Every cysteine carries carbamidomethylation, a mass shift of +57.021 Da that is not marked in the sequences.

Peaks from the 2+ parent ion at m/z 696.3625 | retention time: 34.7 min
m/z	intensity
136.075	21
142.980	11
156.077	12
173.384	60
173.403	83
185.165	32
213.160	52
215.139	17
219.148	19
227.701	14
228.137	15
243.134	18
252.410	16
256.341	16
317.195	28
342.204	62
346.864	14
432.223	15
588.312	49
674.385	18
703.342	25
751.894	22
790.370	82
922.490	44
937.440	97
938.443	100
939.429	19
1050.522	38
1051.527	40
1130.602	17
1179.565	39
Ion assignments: y3 +AAR at 317.195, y4 +N[Deamidated] at 432.223, y6 +GV at 588.312, y7 +N[Deamidated] at 703.342, y8 +S at 790.370, y9 +F at 937.440, y10 +I at 1050.522, y11 +E at 1179.565, b2 +VL at 213.160, b3 +E at 342.204, a2 at 185.165, int(LE-CO) at 215.139, int(LE) at 243.134, y9 isotope at 938.443, y10 isotope at 1051.527
Interpretation: VLEIFSN[Deamidated]GVN[Deamidated]AAR (confidence 99%)
Modified residues: deamidation on N7 and deamidation on N10
Elemental formula: C61H98N16O21
Theoretical neutral mass: 1390.7092 Da
Precursor error: +0.9 ppm
Explained intensity: 63%
Bond coverage: 8 of 12
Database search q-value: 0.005
Source protein: Acyl-homoserine lactone acylase QuiP (quiP, A0A0D8FX35)

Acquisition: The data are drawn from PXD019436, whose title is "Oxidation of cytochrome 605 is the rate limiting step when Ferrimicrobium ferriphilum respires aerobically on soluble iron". The material is from Ferrimicrobium acidiphilum DSM 19497. The study asks which respiratory proteins let the acidophilic actinobacterium Ferrimicrobium acidiphilum oxidise extracellular ferrous iron, combining in situ absorbance kinetics on intact cells with genomic and proteomic analysis. For the proteome, a single cell pellet was digested and fractionated offline into 12 fractions, each analysed by LC-MS/MS. Recorded for this sample: run type: fraction series; strain: DSM 19497; material: cells; fraction: basic reverse phase fraction 11. Digestion of the proteins employed trypsin. Recorded with HCD fragmentation (instrument: Orbitrap Fusion).